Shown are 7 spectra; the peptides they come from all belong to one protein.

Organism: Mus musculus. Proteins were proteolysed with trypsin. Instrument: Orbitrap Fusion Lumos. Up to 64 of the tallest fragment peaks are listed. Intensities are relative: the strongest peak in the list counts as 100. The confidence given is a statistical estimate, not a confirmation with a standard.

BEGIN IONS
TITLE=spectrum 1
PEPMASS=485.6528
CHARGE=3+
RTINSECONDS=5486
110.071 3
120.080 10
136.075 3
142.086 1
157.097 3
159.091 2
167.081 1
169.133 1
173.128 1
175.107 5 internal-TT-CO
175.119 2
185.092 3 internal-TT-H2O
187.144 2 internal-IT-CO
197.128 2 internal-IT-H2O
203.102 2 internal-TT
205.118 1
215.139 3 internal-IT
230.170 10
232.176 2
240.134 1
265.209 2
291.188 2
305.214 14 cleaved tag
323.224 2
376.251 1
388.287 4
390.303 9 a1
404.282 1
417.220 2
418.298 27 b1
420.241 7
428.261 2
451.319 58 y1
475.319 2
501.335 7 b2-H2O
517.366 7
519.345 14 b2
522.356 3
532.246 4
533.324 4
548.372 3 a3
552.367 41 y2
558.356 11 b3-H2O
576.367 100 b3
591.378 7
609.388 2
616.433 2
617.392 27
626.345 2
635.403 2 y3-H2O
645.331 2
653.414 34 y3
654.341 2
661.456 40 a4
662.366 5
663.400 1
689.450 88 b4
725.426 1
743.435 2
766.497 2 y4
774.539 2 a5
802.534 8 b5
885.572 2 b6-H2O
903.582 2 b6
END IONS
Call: (tmtpro)-LTGLITTK(tmtpro)
Posterior probability: 99%

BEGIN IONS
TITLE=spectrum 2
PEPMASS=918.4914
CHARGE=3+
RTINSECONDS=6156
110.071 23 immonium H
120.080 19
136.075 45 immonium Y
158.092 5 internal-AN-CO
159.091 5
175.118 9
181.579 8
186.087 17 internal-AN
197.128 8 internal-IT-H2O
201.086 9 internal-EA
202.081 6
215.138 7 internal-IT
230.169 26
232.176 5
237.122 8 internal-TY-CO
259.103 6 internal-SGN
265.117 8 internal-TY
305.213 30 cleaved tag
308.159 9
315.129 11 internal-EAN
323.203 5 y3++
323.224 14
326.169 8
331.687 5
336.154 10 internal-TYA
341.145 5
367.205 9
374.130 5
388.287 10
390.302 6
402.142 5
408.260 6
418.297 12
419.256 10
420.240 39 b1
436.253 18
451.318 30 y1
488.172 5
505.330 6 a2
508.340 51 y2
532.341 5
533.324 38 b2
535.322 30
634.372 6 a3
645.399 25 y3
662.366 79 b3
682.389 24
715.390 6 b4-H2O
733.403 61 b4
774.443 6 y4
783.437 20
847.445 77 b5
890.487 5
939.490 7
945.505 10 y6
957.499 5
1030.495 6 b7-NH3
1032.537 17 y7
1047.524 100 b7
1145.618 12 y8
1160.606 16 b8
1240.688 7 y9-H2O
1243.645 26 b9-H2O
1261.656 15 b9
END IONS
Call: (tmtpro)-DIEANAEITYAIISGNEHGK(tmtpro)
Posterior probability: 99%

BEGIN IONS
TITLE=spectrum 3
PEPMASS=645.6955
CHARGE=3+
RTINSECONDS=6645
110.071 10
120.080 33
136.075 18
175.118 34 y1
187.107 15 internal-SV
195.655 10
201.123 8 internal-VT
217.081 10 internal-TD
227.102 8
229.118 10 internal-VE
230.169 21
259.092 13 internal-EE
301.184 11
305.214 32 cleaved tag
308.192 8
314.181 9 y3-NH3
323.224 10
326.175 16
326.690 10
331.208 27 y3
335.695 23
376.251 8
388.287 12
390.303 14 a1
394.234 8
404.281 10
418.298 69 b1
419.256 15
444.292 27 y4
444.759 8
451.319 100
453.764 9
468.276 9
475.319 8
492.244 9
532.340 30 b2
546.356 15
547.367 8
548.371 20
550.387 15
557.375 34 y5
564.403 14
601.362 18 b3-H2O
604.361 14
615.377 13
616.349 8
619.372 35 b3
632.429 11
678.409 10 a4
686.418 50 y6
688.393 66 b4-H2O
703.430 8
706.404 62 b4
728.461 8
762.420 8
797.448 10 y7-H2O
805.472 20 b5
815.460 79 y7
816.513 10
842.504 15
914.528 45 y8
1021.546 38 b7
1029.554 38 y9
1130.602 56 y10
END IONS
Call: (tmtpro)-INSSVTDVEEIIGVR
Posterior probability: 99%

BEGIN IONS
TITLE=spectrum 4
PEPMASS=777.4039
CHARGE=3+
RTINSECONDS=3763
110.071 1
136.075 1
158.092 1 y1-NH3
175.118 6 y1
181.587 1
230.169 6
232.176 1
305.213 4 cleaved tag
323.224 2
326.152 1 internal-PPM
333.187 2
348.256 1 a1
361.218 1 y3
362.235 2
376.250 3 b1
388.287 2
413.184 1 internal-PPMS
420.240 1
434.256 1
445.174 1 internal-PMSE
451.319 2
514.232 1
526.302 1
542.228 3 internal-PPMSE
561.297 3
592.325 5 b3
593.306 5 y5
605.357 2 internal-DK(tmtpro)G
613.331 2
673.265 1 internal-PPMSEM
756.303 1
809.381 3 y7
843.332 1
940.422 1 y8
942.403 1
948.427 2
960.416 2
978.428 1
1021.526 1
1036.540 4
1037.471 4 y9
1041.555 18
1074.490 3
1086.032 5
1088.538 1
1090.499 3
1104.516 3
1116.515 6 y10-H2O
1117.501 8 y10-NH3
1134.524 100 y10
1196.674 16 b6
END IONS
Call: (tmtpro)-ATDK(tmtpro)GDPPMSEMTSVR
Posterior probability: 99%

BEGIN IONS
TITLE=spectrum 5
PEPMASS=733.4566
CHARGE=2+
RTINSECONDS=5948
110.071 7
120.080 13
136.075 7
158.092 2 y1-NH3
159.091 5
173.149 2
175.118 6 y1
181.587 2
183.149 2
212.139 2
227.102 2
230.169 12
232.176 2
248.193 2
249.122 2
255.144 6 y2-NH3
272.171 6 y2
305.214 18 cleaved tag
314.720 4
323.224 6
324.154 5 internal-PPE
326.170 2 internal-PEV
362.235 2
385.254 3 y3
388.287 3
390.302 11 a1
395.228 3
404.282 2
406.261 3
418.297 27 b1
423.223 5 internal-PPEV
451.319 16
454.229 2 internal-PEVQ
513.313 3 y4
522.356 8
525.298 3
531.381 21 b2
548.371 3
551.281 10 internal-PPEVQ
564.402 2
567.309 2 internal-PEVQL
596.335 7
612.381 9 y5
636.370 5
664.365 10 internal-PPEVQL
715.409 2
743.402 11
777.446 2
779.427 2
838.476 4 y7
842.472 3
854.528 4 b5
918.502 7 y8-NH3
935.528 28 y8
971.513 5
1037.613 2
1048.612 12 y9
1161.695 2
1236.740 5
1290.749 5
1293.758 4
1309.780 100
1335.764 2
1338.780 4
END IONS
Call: (tmtpro)-ILPPEVQLPR
Posterior probability: 99%
Likely co-fragmented peptide: (tmtpro)-GYAFVEFESEDVAK(tmtpro), charge 3, m/z 733.72; its peaks: y1 at 451.319, y2 at 522.356, b2 at 525.298, b3 at 596.335, b4 at 743.402, b5 at 842.472, b6 at 971.513

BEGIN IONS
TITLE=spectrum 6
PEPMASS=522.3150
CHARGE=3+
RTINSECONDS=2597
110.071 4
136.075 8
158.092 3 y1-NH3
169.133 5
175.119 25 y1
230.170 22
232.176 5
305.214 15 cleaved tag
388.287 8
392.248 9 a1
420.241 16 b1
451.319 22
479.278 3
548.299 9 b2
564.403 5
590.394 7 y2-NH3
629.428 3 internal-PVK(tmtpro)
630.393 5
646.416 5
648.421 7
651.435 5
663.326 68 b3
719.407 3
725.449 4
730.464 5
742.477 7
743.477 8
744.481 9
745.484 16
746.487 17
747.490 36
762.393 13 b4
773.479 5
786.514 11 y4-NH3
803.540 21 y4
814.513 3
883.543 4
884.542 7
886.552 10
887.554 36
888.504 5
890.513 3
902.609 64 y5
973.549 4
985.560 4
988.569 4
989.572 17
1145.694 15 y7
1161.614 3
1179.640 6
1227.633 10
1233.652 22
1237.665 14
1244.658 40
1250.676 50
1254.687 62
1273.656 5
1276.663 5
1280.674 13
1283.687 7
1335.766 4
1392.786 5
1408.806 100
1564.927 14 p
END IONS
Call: (tmtpro)-DQDVPVK(tmtpro)R
Posterior probability: 99%

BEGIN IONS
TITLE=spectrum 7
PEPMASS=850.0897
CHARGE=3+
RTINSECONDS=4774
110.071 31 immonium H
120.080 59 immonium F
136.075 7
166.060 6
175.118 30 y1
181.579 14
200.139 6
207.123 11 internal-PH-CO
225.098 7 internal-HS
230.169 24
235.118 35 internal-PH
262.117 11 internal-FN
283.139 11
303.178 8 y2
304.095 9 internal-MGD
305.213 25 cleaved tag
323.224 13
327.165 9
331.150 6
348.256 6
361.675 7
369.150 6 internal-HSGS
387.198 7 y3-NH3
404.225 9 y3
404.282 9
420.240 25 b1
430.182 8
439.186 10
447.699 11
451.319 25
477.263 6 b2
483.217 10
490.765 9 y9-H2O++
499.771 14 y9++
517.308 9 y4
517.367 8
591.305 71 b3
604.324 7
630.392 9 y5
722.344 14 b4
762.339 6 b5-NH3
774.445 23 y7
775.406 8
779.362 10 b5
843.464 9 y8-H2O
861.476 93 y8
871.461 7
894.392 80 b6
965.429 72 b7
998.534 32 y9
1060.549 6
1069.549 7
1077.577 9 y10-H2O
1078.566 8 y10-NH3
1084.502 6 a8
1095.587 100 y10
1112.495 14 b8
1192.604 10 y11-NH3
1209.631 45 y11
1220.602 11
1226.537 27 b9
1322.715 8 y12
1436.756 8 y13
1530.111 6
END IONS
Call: (tmtpro)-DGNMGDAFNINPHSGSIITQR
Posterior probability: 99%

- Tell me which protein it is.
  FAT atypical cadherin 1 (Fat1, A0A1L1SQU7).